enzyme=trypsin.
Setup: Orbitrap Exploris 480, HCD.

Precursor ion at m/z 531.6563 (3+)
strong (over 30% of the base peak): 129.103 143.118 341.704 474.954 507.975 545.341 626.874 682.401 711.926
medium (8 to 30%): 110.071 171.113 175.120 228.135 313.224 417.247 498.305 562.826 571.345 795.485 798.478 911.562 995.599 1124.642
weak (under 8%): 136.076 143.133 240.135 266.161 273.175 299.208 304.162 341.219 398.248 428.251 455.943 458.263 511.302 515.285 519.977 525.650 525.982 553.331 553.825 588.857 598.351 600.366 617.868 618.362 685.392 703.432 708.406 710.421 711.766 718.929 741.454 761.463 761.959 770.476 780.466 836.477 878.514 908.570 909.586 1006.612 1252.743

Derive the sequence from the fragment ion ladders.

A precursor at m/z 531.6563 with charge 3+ means a neutral mass of 1591.947 Da.

y series, reading in from the C-terminus, initial value water plus a proton (19.018):
y1 175.120: +156.102 = R
y2 304.162: +129.042 = E
y3 417.247: +113.085 = L/I
y4 545.341: +128.094 = K
y5 682.401: +137.060 = H
y6 795.485: +113.084 = L/I
y7 908.570: +113.085 = L/I
y8 995.599: +87.029 = S
y9 1124.642: +129.043 = E
y10 1252.743: +128.101 = K
Intact peptide (MH+) less the final y ion: 340.21 = a gap of unknown composition

The b series is read from the N-terminus and starts from a proton (1.007):
b2 171.113: +170.106 = a gap consistent with A + V, or G + L/I
b3 228.135: +57.022 = G
b4 341.219: +113.084 = L/I
b6 598.351: +257.132 = a gap consistent with A + W, or E + K, or R + T
b7 685.392: +87.041 = S
b8 798.478: +113.086 = L/I
b9 911.562: +113.084 = L/I

These singly charged ions give only part of the sequence: <170.106>GLKESLLHKLER. Each L may be isoleucine.

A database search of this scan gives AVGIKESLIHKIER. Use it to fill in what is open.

- AV: calculated 170.106, observed 170.106
Total: 1591.941 Da calculated, 1591.947 Da from the precursor.

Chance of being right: 99%
Matched peaks: 110.071 imm(H), 143.118 a(2), 171.113 b(2), 175.120 y(1), 228.135 b(3), 266.161 int. HK, 273.175 y(4)^2, 299.208 int. GIK, 304.162 y(2), 313.224 a(4), 341.219 b(4), 341.704 y(5)^2, 398.248 y(6)^2, 417.247 y(3), 428.251 int. GIKE, 455.943 y(11)^3, 458.263 int. IKES, 474.954 y(12)^3, 498.305 y(8)^2, 507.975 y(13)^3, 525.650 parent-H2O^3, 525.982 parent-NH3^3, 545.341 y(4), 553.825 y(9)-H2O^2, 562.826 y(9)^2, 588.857 b(11)^2, 598.351 b(6), 617.868 y(10)-H2O^2, 618.362 y(10)-NH3^2, 626.874 y(10)^2, 682.401 y(5), 685.392 b(7), 711.926 y(12)^2, 761.463 y(13)^2, 761.959 y(13)^2 13C, 770.476 a(8), 780.466 b(8)-H2O, 795.485 y(6), 798.478 b(8), 908.570 y(7), 911.562 b(9), 995.599 y(8), 1124.642 y(9), 1252.743 y(10)